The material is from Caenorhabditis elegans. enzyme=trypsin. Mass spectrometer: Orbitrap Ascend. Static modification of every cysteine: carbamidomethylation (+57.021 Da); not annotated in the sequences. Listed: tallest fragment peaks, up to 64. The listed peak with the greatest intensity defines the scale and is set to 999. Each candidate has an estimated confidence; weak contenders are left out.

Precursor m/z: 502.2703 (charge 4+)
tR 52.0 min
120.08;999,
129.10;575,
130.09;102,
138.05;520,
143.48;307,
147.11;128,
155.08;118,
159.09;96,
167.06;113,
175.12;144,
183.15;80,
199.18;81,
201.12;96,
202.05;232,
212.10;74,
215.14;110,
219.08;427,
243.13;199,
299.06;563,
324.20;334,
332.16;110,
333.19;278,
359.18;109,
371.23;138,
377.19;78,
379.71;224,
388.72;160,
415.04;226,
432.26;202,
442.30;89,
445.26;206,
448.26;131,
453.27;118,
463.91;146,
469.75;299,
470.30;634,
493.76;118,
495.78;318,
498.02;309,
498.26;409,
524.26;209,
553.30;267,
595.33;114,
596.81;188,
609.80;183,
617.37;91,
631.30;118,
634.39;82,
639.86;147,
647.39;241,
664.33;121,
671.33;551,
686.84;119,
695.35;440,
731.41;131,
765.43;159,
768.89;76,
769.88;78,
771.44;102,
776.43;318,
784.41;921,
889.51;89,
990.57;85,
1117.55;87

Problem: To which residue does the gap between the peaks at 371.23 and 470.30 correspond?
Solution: Here the gap is 99.07, a match for valine (V) with its residue mass of 99.07.

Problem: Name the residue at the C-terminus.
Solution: K, lysine.

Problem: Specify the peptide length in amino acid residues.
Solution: The peptide has 17 residues.

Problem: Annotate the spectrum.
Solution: immonium F 120.08, y1-H2O 129.10, y1-NH3 130.09, y1 147.11, immonium W 159.09, int. TL 215.14, int. LE 243.13, y5++ 324.20, y2 333.19, b3 371.23, y6-H2O++ 379.71, y6++ 388.72, y3 432.26, a4 442.30, y7++ 445.26, b4-NH3 453.27, y12+++ 463.91, b4 470.30, y8++ 495.78, precursor-NH3++++ 498.02, precursor-NH3++++ isotope 498.26, y9++ 553.30, y10++ 596.81, b5 617.37, y5 647.39, y12-NH3++ 686.84, y12++ 695.35, b6 731.41, y13++ 768.89, y6 776.43, y7 889.51, y8 990.57, b10 1117.55

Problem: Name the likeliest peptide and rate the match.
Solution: KLEVFNT(-h2o)SDTLESKVWK (85%) or something else (15%)

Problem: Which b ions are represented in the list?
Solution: b3, b4, b5, b6 and b10.

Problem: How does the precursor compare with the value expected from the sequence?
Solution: The theoretical value, m/z 502.2703, yields a relative error of 0.0 ppm.